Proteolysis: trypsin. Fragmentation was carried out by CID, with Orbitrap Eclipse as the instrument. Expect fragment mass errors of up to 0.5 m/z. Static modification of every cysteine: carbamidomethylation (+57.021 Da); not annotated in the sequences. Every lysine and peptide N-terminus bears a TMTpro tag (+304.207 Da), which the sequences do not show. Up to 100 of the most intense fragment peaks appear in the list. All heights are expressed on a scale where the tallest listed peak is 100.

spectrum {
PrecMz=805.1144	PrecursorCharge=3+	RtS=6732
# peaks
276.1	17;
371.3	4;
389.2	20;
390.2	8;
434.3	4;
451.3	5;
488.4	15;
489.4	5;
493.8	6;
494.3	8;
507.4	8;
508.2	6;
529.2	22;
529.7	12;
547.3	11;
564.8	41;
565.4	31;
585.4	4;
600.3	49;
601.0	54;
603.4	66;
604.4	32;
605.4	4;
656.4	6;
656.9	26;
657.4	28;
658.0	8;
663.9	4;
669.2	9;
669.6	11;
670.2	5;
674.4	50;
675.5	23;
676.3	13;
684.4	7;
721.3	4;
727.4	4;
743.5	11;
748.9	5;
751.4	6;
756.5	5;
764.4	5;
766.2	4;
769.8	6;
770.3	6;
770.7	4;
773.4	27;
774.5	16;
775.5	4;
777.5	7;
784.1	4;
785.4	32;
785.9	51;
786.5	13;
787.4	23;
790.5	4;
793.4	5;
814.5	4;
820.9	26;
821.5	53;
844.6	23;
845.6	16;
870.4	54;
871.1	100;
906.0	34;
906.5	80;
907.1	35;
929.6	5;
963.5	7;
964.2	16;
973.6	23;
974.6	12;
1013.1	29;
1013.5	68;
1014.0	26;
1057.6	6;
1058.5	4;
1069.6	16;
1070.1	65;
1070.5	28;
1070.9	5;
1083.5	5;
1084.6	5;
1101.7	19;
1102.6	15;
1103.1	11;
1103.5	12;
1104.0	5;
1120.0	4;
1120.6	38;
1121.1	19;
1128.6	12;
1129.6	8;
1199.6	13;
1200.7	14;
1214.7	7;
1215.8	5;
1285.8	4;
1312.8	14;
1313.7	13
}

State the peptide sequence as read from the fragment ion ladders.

Precursor record: m/z 805.1144 | charge 3+ | neutral mass 2412.321 Da.

From the C-terminus, the y series, with water plus one proton (19.018) as its origin:
y2 276.1: +257.1 = a mass that would fit A + W, or C(+57.02) + P, or E + Q, or R + T
y3 389.2: +113.1 = L/I
y4 488.4: +99.2 = V
y5 603.4: +115.0 = D
y6 674.4: +71.0 = A
y7 773.4: +99.0 = V
y8 844.6: +71.2 = A
y9 973.6: +129.0 = E
y10 1101.7: +128.1 = Q
y11 1214.7: +113.0 = L/I
y12 1285.8: +71.1 = A
From: last y ion; to: whole peptide (MH+); difference: 1127.5 = residues left unassigned

The b series goes from the N-terminus, and its starting value is a proton (1.007):
b1 434.3: +433.3 = E with the terminal +304.21
b2 547.3: +113.0 = L/I
b4 743.5: +196.2 = a mass that would fit P + V
b5 814.5: +71.0 = A
b6 929.6: +115.1 = D
b(n) 1057.6: +128.0 = a mass that would fit Q, or A + G
b(n) 1128.6: +71.0 = A
b(n) 1199.6: +71.0 = A
b(n) 1312.8: +113.2 = L/I

The steps fix EL<196.2>AD<128.0>AALQEAVADVL<257.1>, where a mass stands for residues that they leave open. Leu and Ile weigh the same, so both are written L.

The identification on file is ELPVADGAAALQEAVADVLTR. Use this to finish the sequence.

The gap of 196.2 is PV, calculated 196.121.
The gap of 128.0 is GA, calculated 128.059.
The gap of 257.1 is TR, calculated 257.149.
Its calculated mass is 2412.318 Da, and the precursor gives 2412.321.

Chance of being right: 99%
Ions assigned:
276.1  y2
371.3  y3-H2O
389.2  y3
434.3  b1
488.4  y4
489.4  y4 isotope
529.2  b2-H2O or b8^2+
547.3  b2
585.4  y5-H2O
600.3  b10^2+
603.4  y5
604.4  y5 isotope
656.4  y6-H2O
656.9  b11^2+
674.4  y6
675.5  y6 isotope
743.5  b4
756.5  y7-NH3
773.4  y7
774.5  y7 isotope
785.9  b13^2+
814.5  b5
820.9  b14^2+
844.6  y8
870.4  b15^2+
906.0  b16^2+
929.6  b6
973.6  y9
974.6  y9 isotope
1013.5  b18^2+
1057.6  b8
1058.5  b8 isotope
1070.1  b19^2+
1101.7  y10
1102.6  y10 isotope
1120.6  b20^2+
1128.6  b9
1129.6  b9 isotope
1199.6  b10
1214.7  y11
1215.8  y11 isotope
1285.8  y12
1312.8  b11
1313.7  b11 isotope